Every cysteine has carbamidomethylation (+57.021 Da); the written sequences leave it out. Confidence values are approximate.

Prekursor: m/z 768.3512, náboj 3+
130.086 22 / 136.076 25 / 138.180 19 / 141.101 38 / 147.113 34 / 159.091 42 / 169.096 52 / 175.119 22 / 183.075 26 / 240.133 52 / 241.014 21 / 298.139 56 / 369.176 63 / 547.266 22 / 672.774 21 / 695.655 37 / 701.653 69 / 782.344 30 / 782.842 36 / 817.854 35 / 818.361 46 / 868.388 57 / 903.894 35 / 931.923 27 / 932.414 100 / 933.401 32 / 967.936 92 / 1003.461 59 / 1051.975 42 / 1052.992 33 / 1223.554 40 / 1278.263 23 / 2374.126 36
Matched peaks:
y18++	932.41
y19++	967.94
y21+++	701.65
b4	369.18
y20++	1003.46
y16++	868.39
b3	298.14
int APA	240.13
int AP	169.10
y15++ M+1	818.36
W immonium	159.09
y21++	1051.98
int AP-CO	141.10
y14++ M+1	782.84
y15++	817.85
y17++	903.89
y1	147.11
y14++	782.34
b2-H2O	183.08
y1-NH3	130.09
Plausible peptides:
  [Acetyl]-SAPAAGATAGGDDAADRNVEMWK: 90%
Modifications: acetylation on the N-terminus
Intensity explained: 73%
Cleavages seen: 9 of 22
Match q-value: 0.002
From protein: Eukaryotic peptide chain release factor subunit 1 (erfa-1, O16520)
Position in protein: 2-24
Protein's organism: Caenorhabditis elegans

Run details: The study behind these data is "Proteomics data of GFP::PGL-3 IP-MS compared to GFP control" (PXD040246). The sample analysed here came from Caenorhabditis elegans. Sample conditions: material: embryos; treatment: heat stress (26 °C); extract: GFP-Trap immunoprecipitation. The proteins were cleaved with trypsin. Acquisition details: instrument Orbitrap Exploris 480, fragmentation HCD.